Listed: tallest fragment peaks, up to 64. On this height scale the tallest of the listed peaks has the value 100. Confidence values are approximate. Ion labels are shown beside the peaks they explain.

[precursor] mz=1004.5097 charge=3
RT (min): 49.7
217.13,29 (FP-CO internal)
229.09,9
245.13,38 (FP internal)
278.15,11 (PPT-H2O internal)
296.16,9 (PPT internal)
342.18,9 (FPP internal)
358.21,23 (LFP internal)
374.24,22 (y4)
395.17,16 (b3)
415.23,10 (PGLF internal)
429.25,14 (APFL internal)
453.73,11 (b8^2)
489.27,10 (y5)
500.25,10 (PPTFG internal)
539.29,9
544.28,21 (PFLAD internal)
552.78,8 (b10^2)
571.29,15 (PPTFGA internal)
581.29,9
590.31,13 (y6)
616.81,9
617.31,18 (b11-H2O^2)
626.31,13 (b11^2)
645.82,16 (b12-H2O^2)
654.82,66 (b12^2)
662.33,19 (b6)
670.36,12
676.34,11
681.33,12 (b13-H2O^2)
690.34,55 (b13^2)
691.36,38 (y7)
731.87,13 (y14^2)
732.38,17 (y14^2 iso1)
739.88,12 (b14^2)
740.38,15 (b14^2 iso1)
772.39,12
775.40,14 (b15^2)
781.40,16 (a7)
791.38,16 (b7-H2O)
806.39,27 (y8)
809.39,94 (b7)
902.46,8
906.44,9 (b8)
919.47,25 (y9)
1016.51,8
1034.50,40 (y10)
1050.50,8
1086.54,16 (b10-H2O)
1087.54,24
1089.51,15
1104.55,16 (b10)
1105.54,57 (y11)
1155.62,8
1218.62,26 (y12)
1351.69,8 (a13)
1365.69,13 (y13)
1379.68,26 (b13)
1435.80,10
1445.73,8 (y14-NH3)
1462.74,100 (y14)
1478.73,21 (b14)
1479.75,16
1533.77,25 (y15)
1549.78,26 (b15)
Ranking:
  EAH[Carbamidomethyl]PGLFPPTFGAVAPFLADLDTTDGLGK (confidence 55%)
  [Carbamidomethyl]-EAHPGLFPPTFGAVAPFLADLDTTDGLGK (confidence 10%)
The peaks do not settle the modification site.

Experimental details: The biological source of the sample is Sus scrofa domesticus. Recorded for this sample: material: decellularized heart extracellular matrix hydrogel. Digestion of the proteins employed trypsin. Fragment spectra were generated by HCD and measured on Q Exactive HF.